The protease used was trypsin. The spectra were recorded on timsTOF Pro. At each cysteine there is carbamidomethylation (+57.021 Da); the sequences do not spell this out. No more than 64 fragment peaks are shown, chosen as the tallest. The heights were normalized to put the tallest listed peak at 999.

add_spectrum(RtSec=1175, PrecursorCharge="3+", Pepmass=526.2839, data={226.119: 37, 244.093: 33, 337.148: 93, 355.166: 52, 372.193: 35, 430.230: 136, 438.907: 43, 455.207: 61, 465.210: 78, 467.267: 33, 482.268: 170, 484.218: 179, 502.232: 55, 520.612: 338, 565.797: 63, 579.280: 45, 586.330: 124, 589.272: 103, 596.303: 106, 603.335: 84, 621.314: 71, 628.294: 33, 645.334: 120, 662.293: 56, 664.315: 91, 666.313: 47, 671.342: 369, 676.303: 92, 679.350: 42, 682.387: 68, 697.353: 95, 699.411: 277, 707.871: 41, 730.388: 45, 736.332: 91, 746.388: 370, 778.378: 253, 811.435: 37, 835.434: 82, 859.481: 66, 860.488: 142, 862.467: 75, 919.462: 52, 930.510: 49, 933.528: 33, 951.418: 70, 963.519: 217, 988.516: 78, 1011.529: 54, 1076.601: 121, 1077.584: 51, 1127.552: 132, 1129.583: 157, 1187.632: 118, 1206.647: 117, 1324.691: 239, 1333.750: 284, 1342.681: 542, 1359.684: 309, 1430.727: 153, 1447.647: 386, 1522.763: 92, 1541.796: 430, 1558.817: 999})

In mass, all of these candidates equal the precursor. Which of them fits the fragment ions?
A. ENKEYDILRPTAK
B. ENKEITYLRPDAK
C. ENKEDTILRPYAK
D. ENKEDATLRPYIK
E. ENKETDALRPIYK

Answer: B
Matched ions (b and y): 7 for A, 13 for B, 7 for C, 6 for D and 6 for E.

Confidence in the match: very high, 99%
Annotation:
y4	430.230
y5	586.330
y6	699.411
y7	862.467
y8	963.519
y8++	482.268
y9	1076.601
y10++	603.335
y11	1333.750
b2	244.093
b3	372.193
b11	1359.684
b12	1430.727
y6-NH3	682.387
y10-H2O	1187.632
b3-NH3	355.166
b5-H2O	596.303
b6-H2O	697.353
b9-H2O	1129.583
b9-NH3++	565.797
b11-NH3	1342.681
b11-H2O++	671.342
p-NH3+++	520.612